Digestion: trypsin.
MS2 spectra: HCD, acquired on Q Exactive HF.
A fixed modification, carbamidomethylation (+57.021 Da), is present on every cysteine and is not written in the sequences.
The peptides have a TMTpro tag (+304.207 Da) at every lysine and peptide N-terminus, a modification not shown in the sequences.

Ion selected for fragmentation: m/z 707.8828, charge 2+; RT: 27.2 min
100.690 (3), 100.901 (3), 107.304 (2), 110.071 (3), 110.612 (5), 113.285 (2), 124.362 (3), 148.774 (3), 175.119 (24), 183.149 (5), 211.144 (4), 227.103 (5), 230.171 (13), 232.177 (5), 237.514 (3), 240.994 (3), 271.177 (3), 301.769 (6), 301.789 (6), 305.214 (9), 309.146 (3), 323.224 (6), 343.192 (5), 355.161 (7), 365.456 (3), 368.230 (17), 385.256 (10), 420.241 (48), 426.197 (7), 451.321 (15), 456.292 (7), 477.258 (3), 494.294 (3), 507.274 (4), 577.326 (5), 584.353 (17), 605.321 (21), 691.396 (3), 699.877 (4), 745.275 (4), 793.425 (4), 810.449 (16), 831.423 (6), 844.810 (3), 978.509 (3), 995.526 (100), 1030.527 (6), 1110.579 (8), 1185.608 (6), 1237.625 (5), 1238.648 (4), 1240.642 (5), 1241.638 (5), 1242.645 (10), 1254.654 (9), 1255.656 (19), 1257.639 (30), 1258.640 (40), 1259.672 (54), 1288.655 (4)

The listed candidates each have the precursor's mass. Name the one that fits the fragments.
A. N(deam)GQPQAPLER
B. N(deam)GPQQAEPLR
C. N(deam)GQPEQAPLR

(C)
Matched fragment ions of the b and y series: 7 for A, 7 for B and 12 for C.

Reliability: 0.99
Peak labels:
y9	995.526
b1	420.241
y1	175.119
b3	605.321
y5	584.353
y3-NH3	368.230
y7	810.449
y3	385.256
intact tag	305.214
internal QPE	355.161
y4	456.292
internal PEQA	426.197
b7	1030.527
b5	831.423
internal PL-CO	183.149
a3	577.326
b9 13C	1241.638
b9	1240.642
internal PE	227.103
internal PL	211.144
y7-NH3	793.425
y9-NH3	978.509
b2	477.258
y2-NH3	271.177